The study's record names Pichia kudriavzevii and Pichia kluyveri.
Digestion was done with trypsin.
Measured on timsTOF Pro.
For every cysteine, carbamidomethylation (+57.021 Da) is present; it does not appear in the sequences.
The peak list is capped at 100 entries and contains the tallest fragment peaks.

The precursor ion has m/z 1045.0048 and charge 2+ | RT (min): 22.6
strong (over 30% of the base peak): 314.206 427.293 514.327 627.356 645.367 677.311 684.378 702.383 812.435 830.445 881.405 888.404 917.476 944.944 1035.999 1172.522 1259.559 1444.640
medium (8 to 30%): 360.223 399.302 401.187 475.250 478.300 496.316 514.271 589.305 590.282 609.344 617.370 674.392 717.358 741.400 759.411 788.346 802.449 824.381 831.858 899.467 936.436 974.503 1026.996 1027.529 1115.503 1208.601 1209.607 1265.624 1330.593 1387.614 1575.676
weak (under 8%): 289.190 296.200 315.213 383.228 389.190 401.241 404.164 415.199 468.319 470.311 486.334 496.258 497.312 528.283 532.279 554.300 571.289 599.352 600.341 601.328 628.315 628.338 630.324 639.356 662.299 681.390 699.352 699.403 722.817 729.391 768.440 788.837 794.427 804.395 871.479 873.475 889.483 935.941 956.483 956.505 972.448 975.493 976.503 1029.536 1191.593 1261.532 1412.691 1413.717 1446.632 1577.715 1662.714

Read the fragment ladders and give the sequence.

Precursor at m/z 1045.0048 and 2+, hence neutral mass 2087.995 Da.

The y ions, taken from the C-terminus, build up from water plus a proton (19.018):
y ion 289.190: +270.172 = a gap (residues unknown)
y ion 360.223: +71.033 = A
y ion 475.250: +115.027 = D
y ion 590.282: +115.032 = D
y ion 677.311: +87.029 = S
y ion 824.381: +147.070 = F
y ion 881.405: +57.024 = G
y ion 1115.503: +234.098 = perhaps A + Y, or F + S, or H + P (order unknown)
y ion 1172.522: +57.019 = G
y ion 1259.559: +87.037 = S
y ion 1330.593: +71.034 = A
y ion 1387.614: +57.021 = G
y ion 1444.640: +57.026 = G
y ion 1575.676: +131.036 = M
y ion 1662.714: +87.038 = S
Last y -> MH+ (whole peptide): 426.29 = a gap (residues unknown)

b series (read from the N-terminus; start 1.007, a proton):
b ion 314.206: +313.199 = a gap (residues unknown)
b ion 427.293: +113.087 = L/I
b ion 514.327: +87.034 = S
b ion 645.367: +131.040 = M
b ion 702.383: +57.016 = G
b ion 759.411: +57.028 = G
b ion 830.445: +71.034 = A
b ion 917.476: +87.031 = S
b ion 974.503: +57.027 = G
b ion 1208.601: +234.098 = perhaps A + Y, or F + S, or H + P (order unknown)
b ion 1265.624: +57.023 = G
b ion 1412.691: +147.067 = F

Reading, N- to C-terminus: [313.199]LSMGGASG[234.098]GFSDDA[270.172] (unresolved stretches are given as masses). Mass does not tell L from I, so L stands for either.

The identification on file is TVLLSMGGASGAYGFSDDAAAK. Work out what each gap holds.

313.199 = TVL (calculated 313.200)
234.098 = AY (calculated 234.100)
270.172 = AAK (calculated 270.169)
The peptide's calculated mass is 2087.983 Da.

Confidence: secure
Peak identities:
y9: 881.405
b9: 830.445
y7: 677.311
b10: 917.476
b4: 427.293
precursor-H2O++: 1035.999
y12: 1172.522
y13: 1259.559
y20++: 944.944
y19++: 888.404
b3: 314.206
b6-H2O: 627.356
b9-H2O: 812.435
b6: 645.367
b5: 514.327
b7: 702.383
y16: 1444.640
b7-H2O: 684.378
y8: 824.381
y18++: 831.858
y11: 1115.503
b5-H2O: 496.316
b13 iso1: 1209.607
b8: 759.411
b10-H2O: 899.467
b13: 1208.601
y6: 590.282
y4: 360.223
y15: 1387.614
b8-H2O: 741.400
y14: 1330.593
y20-NH3++: 936.436
b12-H2O: 1027.529
a7: 674.392
y17: 1575.676
y5: 475.250
a9: 802.449
b11: 974.503
y17++: 788.346
b14: 1265.624
a6: 617.370
b11-H2O: 956.483
b15: 1412.691
y3: 289.190
y18: 1662.714
y20-H2O++: 935.941
y16++: 722.817
a10: 889.483
b3-H2O: 296.200